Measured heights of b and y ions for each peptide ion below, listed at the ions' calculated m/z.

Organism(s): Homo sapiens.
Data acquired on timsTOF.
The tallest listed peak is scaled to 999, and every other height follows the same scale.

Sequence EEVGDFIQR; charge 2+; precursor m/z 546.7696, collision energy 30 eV
259.09 167 b2
303.18 195 y2
358.16 136 b3
416.26 387 y3
530.21 119 b5
563.33 242 y4
677.28 79 b6
678.36 252 y5
735.38 999 y6
834.45 278 y7
963.49 105 y8

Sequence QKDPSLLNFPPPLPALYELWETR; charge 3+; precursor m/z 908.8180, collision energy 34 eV
570.81 369 b10^2+
591.29 363 y4
619.33 439 b11^2+
639.33 770 y10^2+
669.36 465 b6
704.37 496 y5
724.40 999 b13^2+
782.44 369 b7
808.45 719 b15^2+
833.42 516 y6
841.45 414 y14^2+
864.99 490 b16^2+
896.48 477 b8
946.52 585 b17^2+
1028.55 649 y17^2+
1043.55 337 b9
1109.56 369 y8
1177.13 369 y20^2+
1277.65 235 y10

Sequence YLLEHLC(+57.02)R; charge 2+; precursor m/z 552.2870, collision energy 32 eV
277.15 289 b2
335.15 415 y2
390.24 301 b3
448.23 520 y3
519.28 254 b4
585.29 999 y4
656.34 178 b5
714.34 958 y5
827.42 888 y6
940.50 129 y7

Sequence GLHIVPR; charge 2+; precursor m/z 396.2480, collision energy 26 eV
272.17 262 y2
308.17 178 b3
371.24 196 y3
421.26 342 b4
484.32 999 y4
621.38 409 y5

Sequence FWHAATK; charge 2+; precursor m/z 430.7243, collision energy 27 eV
248.16 265 y2
319.20 201 y3
334.15 165 b2
390.23 247 y4
471.21 469 b3
527.29 999 y5
542.25 129 b4
613.29 260 b5
713.37 216 y6
714.34 227 b6

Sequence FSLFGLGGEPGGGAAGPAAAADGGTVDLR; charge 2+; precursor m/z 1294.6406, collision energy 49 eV
403.23 609 y3
495.26 913 b4
665.37 476 b6
717.39 443 y7
722.39 496 b7
832.42 278 y8
903.45 384 y9
908.45 999 b9
974.49 291 y10
1213.62 344 y13
1247.61 609 b14
1318.64 271 b15
1341.68 364 y15
1469.73 503 y17
1583.78 357 y19
1680.83 298 y20

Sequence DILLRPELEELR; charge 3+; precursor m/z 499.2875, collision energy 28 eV
288.20 97 y2
417.25 73 y3
443.24 53 y7^2+
521.29 62 y8^2+
546.29 100 y4
577.83 302 y9^2+
611.39 54 b5
634.37 999 y10^2+
659.37 29 y5
690.91 30 y11^2+
788.41 41 y6
837.48 44 b7
885.47 21 y7
950.57 36 b8